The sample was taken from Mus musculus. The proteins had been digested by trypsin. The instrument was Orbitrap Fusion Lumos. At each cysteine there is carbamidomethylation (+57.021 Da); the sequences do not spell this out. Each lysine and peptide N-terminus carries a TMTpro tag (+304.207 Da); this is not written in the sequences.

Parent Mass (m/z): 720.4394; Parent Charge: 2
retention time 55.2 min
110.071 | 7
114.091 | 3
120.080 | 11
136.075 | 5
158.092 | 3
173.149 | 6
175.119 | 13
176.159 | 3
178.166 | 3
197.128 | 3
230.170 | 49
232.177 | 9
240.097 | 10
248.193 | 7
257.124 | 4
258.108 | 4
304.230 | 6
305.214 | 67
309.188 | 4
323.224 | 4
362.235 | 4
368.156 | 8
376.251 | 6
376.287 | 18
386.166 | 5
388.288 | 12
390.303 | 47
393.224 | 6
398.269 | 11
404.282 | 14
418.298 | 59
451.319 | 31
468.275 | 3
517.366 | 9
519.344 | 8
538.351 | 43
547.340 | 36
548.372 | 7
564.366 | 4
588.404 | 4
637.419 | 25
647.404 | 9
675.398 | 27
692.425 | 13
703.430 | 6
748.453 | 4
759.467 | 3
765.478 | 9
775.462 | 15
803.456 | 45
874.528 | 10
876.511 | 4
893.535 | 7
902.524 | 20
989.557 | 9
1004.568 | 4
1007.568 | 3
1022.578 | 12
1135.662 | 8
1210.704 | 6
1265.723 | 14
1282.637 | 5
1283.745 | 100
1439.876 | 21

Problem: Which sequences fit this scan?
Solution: IEQQVSK (confidence 0.99)

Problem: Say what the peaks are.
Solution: 240.097 is int EQ-H2O, 257.124 is int QQ, 258.108 is int EQ, 305.214 is whole tag, 368.156 is int EQQ-H2O, 386.166 is int EQQ, 390.303 is a1, 418.298 is b1, 451.319 is y1, 519.344 is a2, 538.351 is y2, 547.340 is b2, 637.419 is y3, 647.404 is a3, 675.398 is b3, 748.453 is y4-NH3, 765.478 is y4, 775.462 is a4, 803.456 is b4, 874.528 is a5, 876.511 is y5-NH3, 893.535 is y5, 902.524 is b5, 989.557 is b6, 1004.568 is y6-H2O, 1022.578 is y6, 1439.876 is p

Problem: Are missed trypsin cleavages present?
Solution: No, none.

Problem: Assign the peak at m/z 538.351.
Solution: The peak at m/z 538.351 comes from y2, that is, the last 2 residues (SK), charge 1+.

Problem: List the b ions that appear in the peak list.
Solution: b1, b2, b3, b4, b5 and b6.

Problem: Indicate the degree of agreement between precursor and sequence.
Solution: theoretical_mz=720.4393; error=+0.1 ppm.